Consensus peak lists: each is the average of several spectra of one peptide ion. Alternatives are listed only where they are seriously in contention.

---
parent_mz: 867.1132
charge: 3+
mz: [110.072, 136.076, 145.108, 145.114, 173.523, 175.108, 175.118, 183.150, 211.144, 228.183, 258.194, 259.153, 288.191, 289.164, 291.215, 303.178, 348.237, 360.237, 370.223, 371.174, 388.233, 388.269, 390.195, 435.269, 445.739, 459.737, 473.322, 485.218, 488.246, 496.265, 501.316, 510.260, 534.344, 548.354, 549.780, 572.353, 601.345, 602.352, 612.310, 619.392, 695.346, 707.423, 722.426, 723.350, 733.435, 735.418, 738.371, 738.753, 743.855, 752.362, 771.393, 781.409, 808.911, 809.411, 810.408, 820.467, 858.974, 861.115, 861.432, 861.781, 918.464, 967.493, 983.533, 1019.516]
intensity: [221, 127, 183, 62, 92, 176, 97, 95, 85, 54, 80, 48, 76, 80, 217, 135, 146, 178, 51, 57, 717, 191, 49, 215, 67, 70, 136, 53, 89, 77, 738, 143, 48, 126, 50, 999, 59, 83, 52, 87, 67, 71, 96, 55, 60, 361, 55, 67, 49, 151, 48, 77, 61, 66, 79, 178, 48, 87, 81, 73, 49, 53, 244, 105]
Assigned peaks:
mz,ion
291.22,y1 +K[iTRAQ4plex]
348.24,y2 +G
435.27,y3 +S
548.35,y4 +L
619.39,y5 +A
733.44,y6 +N
820.47,y7 +S
983.53,y8 +Y
258.19,b1 +[iTRAQ4plex]-L
534.34,b3 +YL
781.41,b5 +SC[Carbamidomethyl]
918.46,b6 +H
459.74,b6 2+
1019.52,b7 +T
510.26,b7 2+
695.35,b10 2+ +PLC[Carbamidomethyl]
752.36,b11 2+ +N
808.91,b12 2+ +I
549.78,b8-H2O 2+
743.86,b11-NH3 2+
861.12,precursor-H2O 3+
861.43,precursor-NH3 3+
371.17,internal PLC[Carbamidomethyl]
485.22,internal PLC[Carbamidomethyl]N
110.07,Imm-H
136.08,Imm-Y
145.11,cleaved tag
809.41,b12 2+ 13C
861.78,precursor-NH3 3+ 13C
Candidate: [iTRAQ4plex]-LYLSC[Carbamidomethyl]HTPLC[Carbamidomethyl]NIYSNALSGK[iTRAQ4plex], 99%
Molecular formula: C109[13C]6H183N29[15N]2O33S2
Theoretical neutral mass: 2598.3178 Da
Cleavages seen: 15 of 19
Stretches of unproven order: Y2-L3, S4-C5, P8-C10

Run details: The sample was taken from Plasmodium falciparum. Fragmentation was carried out by HCD.